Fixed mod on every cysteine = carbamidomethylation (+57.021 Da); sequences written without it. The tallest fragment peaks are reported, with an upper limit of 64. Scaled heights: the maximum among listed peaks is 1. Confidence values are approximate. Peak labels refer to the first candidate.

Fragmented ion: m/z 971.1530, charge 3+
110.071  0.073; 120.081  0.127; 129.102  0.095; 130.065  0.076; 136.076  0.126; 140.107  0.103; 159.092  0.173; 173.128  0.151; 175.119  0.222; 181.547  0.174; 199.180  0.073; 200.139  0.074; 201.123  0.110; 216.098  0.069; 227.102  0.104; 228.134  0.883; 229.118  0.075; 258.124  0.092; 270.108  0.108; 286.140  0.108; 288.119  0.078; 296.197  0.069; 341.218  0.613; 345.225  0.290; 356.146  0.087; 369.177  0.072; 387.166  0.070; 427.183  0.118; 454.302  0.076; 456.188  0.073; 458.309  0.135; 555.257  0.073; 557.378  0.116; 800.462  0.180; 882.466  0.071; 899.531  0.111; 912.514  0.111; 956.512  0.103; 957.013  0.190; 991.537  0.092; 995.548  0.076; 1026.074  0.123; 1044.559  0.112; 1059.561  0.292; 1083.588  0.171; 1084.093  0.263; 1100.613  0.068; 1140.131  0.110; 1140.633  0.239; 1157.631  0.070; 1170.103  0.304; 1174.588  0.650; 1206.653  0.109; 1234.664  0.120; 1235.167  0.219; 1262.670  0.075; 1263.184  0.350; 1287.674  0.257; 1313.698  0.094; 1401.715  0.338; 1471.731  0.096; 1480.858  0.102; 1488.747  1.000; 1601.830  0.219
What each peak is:
882.466 y7
995.548 y8 +I
957.013 y17++
1170.103 y21++
258.124 b2 +WA
387.166 b3 +E
129.102 y1-H2O
456.188 b4-H2O
555.257 b5-H2O
110.071 H immonium
120.081 F immonium
159.092 W immonium
Call: WAESVPEEAPGFSN(+0.98)TSLIILHQLEDK
Estimated probability: 40%
Lower-ranked matches: WAESVPEEAPGFSNTSLIILHQLEDK at M+1, probability 10%
Measured neutral mass: 2910.437 Da

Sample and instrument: Species listed for the study: Escherichia coli and Homo sapiens. Sample conditions: strain: A549; material: cells; treatment: no fixation; dose: 1 mM labeling reagent; time: 30 min labeling; medium: Ham's F-12K with 10% FBS. For digestion, trypsin was used. Instrument used: Orbitrap Eclipse. Fragmentation used: HCD.